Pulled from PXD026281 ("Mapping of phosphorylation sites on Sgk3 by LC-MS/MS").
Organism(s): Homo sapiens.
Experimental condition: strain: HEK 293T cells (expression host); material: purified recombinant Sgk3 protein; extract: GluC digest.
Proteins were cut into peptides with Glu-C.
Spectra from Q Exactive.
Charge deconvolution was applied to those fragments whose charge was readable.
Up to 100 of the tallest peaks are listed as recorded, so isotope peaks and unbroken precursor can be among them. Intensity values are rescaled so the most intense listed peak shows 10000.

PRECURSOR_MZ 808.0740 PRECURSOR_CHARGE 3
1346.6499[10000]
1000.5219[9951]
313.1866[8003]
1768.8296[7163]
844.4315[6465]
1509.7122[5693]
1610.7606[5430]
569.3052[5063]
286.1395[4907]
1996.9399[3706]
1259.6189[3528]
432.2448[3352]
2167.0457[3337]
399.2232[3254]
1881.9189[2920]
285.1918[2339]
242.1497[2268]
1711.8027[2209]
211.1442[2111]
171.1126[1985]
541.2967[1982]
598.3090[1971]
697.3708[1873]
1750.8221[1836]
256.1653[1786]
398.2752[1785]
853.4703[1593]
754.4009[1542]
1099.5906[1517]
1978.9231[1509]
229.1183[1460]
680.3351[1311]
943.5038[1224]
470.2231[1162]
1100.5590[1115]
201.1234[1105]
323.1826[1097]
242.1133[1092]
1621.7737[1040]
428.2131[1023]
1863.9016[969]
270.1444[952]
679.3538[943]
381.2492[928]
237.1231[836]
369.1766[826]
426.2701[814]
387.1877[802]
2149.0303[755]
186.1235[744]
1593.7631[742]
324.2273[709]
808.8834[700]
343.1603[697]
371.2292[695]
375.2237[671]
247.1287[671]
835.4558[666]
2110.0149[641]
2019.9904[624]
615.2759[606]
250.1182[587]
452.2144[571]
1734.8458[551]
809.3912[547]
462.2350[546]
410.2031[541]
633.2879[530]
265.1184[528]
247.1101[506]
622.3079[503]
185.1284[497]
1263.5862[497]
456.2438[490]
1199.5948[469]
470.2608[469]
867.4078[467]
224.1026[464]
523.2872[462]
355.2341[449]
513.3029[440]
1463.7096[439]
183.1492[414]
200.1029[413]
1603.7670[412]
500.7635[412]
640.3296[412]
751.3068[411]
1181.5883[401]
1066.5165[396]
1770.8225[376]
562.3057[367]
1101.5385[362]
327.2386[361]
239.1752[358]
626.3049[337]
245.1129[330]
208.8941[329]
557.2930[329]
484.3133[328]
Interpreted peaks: 247.1287 -> y2, 375.2237 -> y3, 432.2448 -> y4, 569.3052 -> y5, 844.4315 -> y7, 943.5038 -> y8, 1000.5219 -> y9, 500.7635 -> y9++, 1099.5906 -> y10, 1259.6189 -> y11, 1346.6499 -> y12, 1509.7122 -> y13, 1610.7606 -> y14, 1711.8027 -> y15, 1768.8296 -> y16, 1881.9189 -> y17, 1996.9399 -> y18, 2110.0149 -> y19, 2167.0457 -> y20, 256.1653 -> b3, 313.1866 -> b4, 426.2701 -> b5, 541.2967 -> b6, 229.1183 -> y2-H2O, 679.3538 -> y6-H2O, 680.3351 -> y6-NH3, 1750.8221 -> y16-H2O, 1863.9016 -> y17-H2O, 1978.9231 -> y18-H2O, 2149.0303 -> y20-H2O, 523.2872 -> b6-H2O, 285.1918 -> a4, 398.2752 -> a5, 513.3029 -> a6, 171.1126 -> internal IG, 185.1284 -> internal AI, 186.1235 -> internal GK, 237.1231 -> internal TY-CO, 242.1497 -> internal AIG, 265.1184 -> internal TY, 286.1395 -> internal GID, 323.1826 -> internal HGK, 355.2341 -> internal AIGI, 387.1877 -> internal DLGT, 399.2232 -> internal IGID
Top hit: AAIGIDLGTTYSC(cam)VGVFQHGKVE (firm, 99%)
Mods: carbamidomethylation on C13; Molecular formula: C107H168N28O34S; Precursor error: +0.1 ppm; Share of listed intensity explained: 75%; Bond coverage: 18 of 22; Protein: Heat shock 70 kDa protein 1A (HSPA1A, P0DMV8); Position in protein: 5-27; Taxon: Homo sapiens; Measured neutral mass: 2421.200 Da; Residues the ladder does not order: A1-I3, F17-Q18, V22-E23